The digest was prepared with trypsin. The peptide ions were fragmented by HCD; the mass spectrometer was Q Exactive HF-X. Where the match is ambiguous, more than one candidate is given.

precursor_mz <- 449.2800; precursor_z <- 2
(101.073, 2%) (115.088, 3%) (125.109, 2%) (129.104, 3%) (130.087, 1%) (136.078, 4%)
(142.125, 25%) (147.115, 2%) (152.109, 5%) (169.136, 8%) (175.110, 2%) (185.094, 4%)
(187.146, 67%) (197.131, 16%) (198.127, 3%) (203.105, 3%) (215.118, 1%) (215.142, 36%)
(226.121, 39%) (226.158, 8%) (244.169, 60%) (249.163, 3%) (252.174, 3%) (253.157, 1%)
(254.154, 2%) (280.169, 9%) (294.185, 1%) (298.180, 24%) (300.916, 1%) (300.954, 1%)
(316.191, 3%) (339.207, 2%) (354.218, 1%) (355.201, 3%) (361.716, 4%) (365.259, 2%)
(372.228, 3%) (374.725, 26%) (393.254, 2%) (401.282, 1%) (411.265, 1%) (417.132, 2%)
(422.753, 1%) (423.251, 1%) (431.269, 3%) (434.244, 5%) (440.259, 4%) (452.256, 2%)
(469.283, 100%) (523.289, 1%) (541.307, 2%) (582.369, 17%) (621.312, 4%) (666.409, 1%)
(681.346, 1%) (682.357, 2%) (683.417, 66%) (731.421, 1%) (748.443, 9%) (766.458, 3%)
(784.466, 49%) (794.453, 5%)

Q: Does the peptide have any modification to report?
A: No, none.

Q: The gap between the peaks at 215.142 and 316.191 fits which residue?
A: The distance between the peaks is 101.049, which fits the residue mass of threonine (T), 101.048.

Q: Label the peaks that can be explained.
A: 147.115 is y1 +K, 244.169 is y2 +P, 372.228 is y3 +Q, 469.283 is y4 +P, 582.369 is y5 +L, 683.417 is y6 +T, 784.466 is y7 +T, 215.142 is b2 +IT, 316.191 is b3 +T, 129.104 is y1-H2O, 130.087 is y1-NH3, 226.158 is y2-H2O, 354.218 is y3-H2O, 355.201 is y3-NH3, 452.256 is y4-NH3, 766.458 is y7-H2O, 197.131 is b2-H2O, 298.180 is b3-H2O, 411.265 is b4-H2O, 187.146 is a2, 175.110 is internal TT-CO, 185.094 is internal TT-H2O, 198.127 is internal PQ-CO, 203.105 is internal TT, 226.121 is internal PQ, 339.207 is internal LPQ, 440.259 is internal TLPQ, 101.073 is imm Q

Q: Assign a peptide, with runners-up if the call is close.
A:
#1 ITTLPQPK - 99%

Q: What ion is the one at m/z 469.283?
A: m/z: 469.283 | Ion: y4 | Description: the last 4 residues (PQPK), charge 1+

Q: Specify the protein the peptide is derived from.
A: Phosphoglucomutase (KII88_03315, A0AB35FYM2, Leuconostoc gelidum), residues 504 to 511 (other genes whose proteins hold it: 4).

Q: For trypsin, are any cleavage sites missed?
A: Zero.

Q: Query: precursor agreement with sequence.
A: Since the calculated m/z is 449.2738, the error works out to +13.7 ppm.